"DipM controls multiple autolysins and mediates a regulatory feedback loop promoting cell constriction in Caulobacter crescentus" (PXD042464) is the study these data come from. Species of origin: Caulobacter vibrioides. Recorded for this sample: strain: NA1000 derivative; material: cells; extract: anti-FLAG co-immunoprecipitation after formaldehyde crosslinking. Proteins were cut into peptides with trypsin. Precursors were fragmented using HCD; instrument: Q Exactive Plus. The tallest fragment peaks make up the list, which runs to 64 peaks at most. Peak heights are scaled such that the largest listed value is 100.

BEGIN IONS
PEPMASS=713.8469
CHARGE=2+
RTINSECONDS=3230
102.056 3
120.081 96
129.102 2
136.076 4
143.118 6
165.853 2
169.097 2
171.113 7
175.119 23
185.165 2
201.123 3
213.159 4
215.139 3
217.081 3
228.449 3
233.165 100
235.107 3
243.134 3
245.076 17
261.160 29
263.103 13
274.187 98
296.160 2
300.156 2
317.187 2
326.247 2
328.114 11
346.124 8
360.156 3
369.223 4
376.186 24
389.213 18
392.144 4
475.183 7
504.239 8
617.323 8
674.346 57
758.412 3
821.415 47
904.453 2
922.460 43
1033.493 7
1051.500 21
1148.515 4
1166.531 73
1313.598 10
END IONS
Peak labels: y1 (175.119), y2 (274.187), y3 (389.213), y4 (504.239), y5 (617.323), y6 (674.346), y7 (821.415), y8 (922.460), y9 (1051.500), y10 (1166.531), y11 (1313.598), b2 (261.160), b3 (376.186), y8-H2O (904.453), y9-H2O (1033.493), y10-H2O (1148.515), a2 (233.165), internal-GL-CO (143.118), internal-GL (171.113), internal-DE-CO (217.081), internal-FD-CO (235.107), internal-DE (245.076), internal-FD (263.103), internal-DET-H2O (328.114), internal-DET (346.124), internal-FDE (392.144), immonium E (102.056), immonium F (120.081)
Suggested sequence: LFDETFGLDDVR, probability 99%
Formula: C64H95N15O22; Monoisotopic mass: 1425.6776 Da; Precursor mass error: +1.1 ppm; Intensity explained: 93%; Backbone bonds with an ion: 11 of 11; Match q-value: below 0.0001; Organism: Caulobacter vibrioides; Observed mass: 1425.679 Da; Order not shown by the fragments: none